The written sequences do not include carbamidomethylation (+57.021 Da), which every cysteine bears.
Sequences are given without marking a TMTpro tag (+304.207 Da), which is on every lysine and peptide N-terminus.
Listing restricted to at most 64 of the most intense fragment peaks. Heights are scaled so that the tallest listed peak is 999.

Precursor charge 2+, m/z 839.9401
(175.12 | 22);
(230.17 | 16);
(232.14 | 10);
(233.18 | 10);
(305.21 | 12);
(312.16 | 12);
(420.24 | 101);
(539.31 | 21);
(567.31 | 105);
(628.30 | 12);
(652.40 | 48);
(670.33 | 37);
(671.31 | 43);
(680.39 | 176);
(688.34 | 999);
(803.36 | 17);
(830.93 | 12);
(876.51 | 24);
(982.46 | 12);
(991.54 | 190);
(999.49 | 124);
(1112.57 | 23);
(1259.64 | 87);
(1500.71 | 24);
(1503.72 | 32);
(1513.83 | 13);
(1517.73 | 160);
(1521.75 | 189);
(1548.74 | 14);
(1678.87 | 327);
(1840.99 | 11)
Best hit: DFLPVDPSASNGR - 70% / DFLPVDPASSNGR - 30%
More than one peptide fits the precursor and some of the fragments.
Neutral mass: 1677.866 Da
Annotated peaks under the best match:
y1 +R: 175.12
y2 +G: 232.14
y7: 688.34
y8 +D: 803.36
y10 +PV: 999.49
y11 +L: 1112.57
y12 +F: 1259.64
b1 +D: 420.24
b2 +F: 567.31
b3 +L: 680.39
b5 +PV: 876.51
b6 +D: 991.54
y7-18: 670.33
y7-17: 671.31
y10-17: 982.46
a2: 539.31
a3: 652.40
precursor-18^2: 830.93
precursor: 1678.87
internal PVD: 312.16
tag ion: 305.21

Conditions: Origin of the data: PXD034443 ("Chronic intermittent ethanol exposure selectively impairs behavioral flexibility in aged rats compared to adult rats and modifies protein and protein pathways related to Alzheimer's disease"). The analysed material came from Rattus norvegicus. Recorded for this sample: material: hippocampus; time: aged (70 weeks old at start); tmt mix: ethanol gavage and water gavage rats; fraction: 23. The proteins were cleaved with trypsin. Source instrument: Q Exactive HF.